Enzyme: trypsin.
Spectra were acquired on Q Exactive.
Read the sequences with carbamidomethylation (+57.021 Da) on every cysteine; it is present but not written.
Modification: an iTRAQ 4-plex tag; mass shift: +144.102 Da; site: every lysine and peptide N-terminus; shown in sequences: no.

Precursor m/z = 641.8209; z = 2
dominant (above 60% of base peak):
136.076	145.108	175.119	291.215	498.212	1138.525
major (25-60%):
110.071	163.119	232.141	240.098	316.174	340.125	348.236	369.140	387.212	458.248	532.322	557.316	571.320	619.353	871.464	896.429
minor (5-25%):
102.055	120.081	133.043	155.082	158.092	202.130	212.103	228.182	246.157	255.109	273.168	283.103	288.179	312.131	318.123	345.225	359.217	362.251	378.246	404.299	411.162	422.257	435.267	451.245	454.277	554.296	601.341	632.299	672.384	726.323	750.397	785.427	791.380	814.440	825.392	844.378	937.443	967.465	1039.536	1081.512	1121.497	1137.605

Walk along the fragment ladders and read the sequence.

For precursor m/z 641.8209 and charge 2+: neutral mass 1281.627 Da.

Reading from the C-terminal end, the y series starts at water plus a proton (19.018):
y1 175.119: +156.101 = R
y3 498.212: +323.093 = perhaps C(+57.02) + Y (order unknown)
y5 726.323: +228.111 = perhaps D + L/I, or E + V, or M + P (order unknown)
y6 825.392: +99.069 = V
y7 896.429: +71.037 = A
y8 967.465: +71.036 = A
y9 1081.512: +114.047 = N
Remaining mass between the last y ion and MH+: 201.12 = G with the terminal +144.10

b series, N-terminal end first, starting from the mass of a proton (1.007):
b1 202.130: +201.123 = G with the terminal +144.10
b2 316.174: +114.044 = N
b3 387.212: +71.038 = A
b4 458.248: +71.036 = A
b5 557.316: +99.068 = V
b7 785.427: +228.111 = perhaps D + L/I, or E + V, or M + P (order unknown)
Whole peptide (MH+, less water) minus the last b ion: 479.20 = an open gap

Together the steps give GNAAV<228.111><323.093>R, with each open stretch written as its mass.

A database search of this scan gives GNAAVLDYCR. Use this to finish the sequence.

228.111 Da is LD, whose residues add up to 228.111.
323.093 Da is YC(cam), whose residues add up to 323.094.
Total: 1281.626 Da calculated, 1281.627 Da from the precursor.

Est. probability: 99%
Annotated peaks:
133.043	immonium C(cam)
136.076	immonium Y
145.108	intact tag
158.092	y1-NH3
175.119	y1
202.130	b1
288.179	a2
316.174	b2
318.123	y2-NH3
359.217	a3
387.212	b3
458.248	b4
498.212	y3
557.316	b5
726.323	y5
785.427	b7
825.392	y6
896.429	y7
967.465	y8
1081.512	y9